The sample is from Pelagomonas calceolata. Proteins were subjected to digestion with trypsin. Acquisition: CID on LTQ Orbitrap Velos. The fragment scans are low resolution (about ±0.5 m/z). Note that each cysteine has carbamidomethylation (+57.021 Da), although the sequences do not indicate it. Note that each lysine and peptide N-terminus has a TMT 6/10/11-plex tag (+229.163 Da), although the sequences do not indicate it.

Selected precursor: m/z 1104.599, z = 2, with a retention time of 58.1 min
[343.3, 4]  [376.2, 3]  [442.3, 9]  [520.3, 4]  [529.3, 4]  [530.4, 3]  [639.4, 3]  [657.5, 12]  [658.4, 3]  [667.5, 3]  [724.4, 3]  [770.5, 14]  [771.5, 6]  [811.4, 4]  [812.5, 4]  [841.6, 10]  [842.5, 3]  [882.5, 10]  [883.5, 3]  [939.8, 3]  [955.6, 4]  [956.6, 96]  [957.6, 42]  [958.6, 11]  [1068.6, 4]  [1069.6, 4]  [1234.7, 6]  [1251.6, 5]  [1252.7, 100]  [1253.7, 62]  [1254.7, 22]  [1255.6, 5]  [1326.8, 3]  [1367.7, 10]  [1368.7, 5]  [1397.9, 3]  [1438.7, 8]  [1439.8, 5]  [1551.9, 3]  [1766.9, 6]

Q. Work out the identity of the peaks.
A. 376.2 y(1) +K, 520.3 y(3) +GS, 667.5 y(4) +F, 724.4 y(5) +G, 811.4 y(6) +S, 882.5 y(7) +A, 1068.6 y(9) +GE, 1252.7 y(11) +PS, 1367.7 y(12) +D, 1438.7 y(13) +A, 1551.9 y(14) +L, 1766.9 y(16) +SQ, 343.3 b(1) +L, 442.3 b(2) +V, 529.3 b(3) +S, 657.5 b(4) +Q, 770.5 b(5) +L, 841.6 b(6) +A, 956.6 b(7) +D, 1326.8 b(11), 1397.9 b(12) +A, 1234.7 y(11)-H2O, 639.4 b(4)-H2O, 939.8 b(7)-NH3, 658.4 b(4) isotope, 771.5 b(5) isotope, 842.5 b(6) isotope, 883.5 y(7) isotope, 957.6 b(7) isotope, 1253.7 y(11) isotope, 1368.7 y(12) isotope, 1439.8 y(13) isotope

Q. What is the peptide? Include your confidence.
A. LVSQLADPSGEASGFGSK
Reliability: 99%

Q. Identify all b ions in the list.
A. b1, b2, b3, b4, b5, b6, b7, b11 and b12.

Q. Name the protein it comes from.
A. TOG domain-containing protein (PECAL_6P17710, A0A8J2X566), residues 141 to 158.